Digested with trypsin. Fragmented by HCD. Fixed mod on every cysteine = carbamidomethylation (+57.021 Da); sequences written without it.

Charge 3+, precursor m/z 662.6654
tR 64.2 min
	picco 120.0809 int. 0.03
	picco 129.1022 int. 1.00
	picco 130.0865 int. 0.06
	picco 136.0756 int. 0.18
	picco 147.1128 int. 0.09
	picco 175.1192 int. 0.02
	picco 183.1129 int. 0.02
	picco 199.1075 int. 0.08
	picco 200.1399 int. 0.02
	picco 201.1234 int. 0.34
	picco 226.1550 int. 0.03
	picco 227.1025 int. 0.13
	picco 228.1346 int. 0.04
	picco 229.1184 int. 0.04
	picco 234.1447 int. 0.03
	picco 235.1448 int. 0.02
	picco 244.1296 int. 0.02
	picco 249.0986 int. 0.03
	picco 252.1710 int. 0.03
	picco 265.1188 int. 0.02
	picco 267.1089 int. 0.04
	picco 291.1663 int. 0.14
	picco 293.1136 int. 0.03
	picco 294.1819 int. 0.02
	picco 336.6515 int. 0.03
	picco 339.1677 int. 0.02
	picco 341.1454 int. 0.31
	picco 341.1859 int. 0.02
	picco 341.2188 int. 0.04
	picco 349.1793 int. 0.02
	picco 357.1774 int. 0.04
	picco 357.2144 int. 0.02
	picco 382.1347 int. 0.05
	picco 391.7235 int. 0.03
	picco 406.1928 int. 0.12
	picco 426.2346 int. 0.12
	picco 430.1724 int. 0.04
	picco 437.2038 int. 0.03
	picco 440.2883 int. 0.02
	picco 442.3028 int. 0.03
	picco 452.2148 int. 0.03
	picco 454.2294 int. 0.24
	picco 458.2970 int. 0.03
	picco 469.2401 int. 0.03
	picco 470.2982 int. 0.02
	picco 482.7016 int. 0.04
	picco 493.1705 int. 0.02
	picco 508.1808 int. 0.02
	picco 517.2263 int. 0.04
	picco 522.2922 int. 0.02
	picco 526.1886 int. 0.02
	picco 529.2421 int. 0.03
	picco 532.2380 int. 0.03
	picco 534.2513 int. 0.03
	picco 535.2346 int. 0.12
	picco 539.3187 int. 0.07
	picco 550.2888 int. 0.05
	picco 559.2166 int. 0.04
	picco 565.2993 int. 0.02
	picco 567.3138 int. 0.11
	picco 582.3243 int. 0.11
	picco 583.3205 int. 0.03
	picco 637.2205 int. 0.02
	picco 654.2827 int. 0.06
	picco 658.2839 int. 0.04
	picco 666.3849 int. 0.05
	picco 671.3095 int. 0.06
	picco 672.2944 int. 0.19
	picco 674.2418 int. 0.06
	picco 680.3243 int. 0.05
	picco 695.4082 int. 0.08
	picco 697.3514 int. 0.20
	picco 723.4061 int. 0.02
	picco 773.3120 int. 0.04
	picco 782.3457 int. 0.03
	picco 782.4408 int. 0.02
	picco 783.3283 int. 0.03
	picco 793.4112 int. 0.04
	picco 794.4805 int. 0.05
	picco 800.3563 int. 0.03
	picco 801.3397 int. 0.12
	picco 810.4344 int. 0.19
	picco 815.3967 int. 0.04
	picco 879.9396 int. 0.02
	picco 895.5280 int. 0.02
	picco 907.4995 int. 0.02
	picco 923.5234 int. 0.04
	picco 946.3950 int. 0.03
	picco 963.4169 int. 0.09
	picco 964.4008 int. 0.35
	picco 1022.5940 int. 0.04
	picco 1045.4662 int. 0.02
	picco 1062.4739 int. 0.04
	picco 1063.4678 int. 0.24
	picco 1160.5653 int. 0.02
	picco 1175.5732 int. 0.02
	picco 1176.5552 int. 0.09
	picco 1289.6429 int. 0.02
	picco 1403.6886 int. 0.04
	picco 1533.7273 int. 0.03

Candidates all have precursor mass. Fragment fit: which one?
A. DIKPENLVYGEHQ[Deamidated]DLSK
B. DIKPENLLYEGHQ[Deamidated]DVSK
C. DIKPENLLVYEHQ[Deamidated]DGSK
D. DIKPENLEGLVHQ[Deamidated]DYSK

C, i.e. DIKPENLLVYEHQ[Deamidated]DGSK.

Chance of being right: 99%
Assigned peaks: y1 +K (147.11), y2 +S (234.14), y3 +G (291.17), y4 +D (406.19), y5 +Q[Deamidated] (535.23), y6 +H (672.29), y6++ (336.65), y7 +E (801.34), y8 +Y (964.40), y8++ (482.70), y9 +V (1063.47), y9++ (532.24), y10 +L (1176.56), y11 +L (1289.64), y12 +N (1403.69), y14++ +PE (815.40), b2 +DI (229.12), b3 +K (357.21), b6 +PEN (697.35), b6++ (349.18), b7 +L (810.43), b8 +L (923.52), b9 +V (1022.59), y1-H2O (129.10), y1-NH3 (130.09), y5-H2O (517.23), y6-H2O (654.28), y7-H2O (783.33), y8-H2O (946.40), y9-H2O (1045.47), b5-H2O (565.30), b6-NH3 (680.32), b7-NH3 (793.41), a2 (201.12), a7 (782.44), a8 (895.53), internal PE-CO (199.11), internal NL-CO (200.14), internal KP (226.16), internal PE (227.10), internal NL (228.13), internal EH-H2O (249.10), internal YE-CO (265.12), internal EH (267.11), internal YE (293.11), internal ENL-H2O (339.17), internal PEN (341.15), internal NLL (341.22), internal ENL (357.18), internal HQ[Deamidated]D (382.13), internal YEH (430.17), internal NLLV (440.29), internal PENL (454.23), internal KPEN (469.24), internal VYEH (529.24), internal YEHQ[Deamidated] (559.22), internal PENLL (567.31), internal PENLLV (666.38), immonium Y (136.08)